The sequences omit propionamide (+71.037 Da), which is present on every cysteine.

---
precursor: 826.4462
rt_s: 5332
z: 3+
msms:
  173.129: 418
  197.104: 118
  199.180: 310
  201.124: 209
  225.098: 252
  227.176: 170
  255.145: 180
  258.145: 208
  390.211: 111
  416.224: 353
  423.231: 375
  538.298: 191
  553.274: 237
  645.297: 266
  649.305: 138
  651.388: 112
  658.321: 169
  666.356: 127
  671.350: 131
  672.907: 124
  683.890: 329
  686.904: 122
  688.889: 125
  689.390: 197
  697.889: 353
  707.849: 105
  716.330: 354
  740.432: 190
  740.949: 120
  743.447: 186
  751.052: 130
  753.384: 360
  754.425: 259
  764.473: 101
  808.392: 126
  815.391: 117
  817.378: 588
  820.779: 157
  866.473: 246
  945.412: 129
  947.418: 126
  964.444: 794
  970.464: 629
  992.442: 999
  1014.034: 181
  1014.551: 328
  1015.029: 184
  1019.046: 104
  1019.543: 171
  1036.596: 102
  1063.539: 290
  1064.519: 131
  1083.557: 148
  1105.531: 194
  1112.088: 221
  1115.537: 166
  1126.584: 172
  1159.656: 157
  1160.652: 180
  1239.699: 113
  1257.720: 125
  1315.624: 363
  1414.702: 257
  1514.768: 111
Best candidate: no peptide assigned
Neutral mass: 2476.317 Da

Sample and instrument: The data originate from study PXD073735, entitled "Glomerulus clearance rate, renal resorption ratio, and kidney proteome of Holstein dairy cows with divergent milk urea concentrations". The biological material was derived from Bos taurus. Conditions of this sample: strain: German Holstein; material: kidney cortex and medulla; medium: total mixed ration, 15% crude protein. Proteolysis was carried out with trypsin. Instrument of acquisition: Q Exactive HF.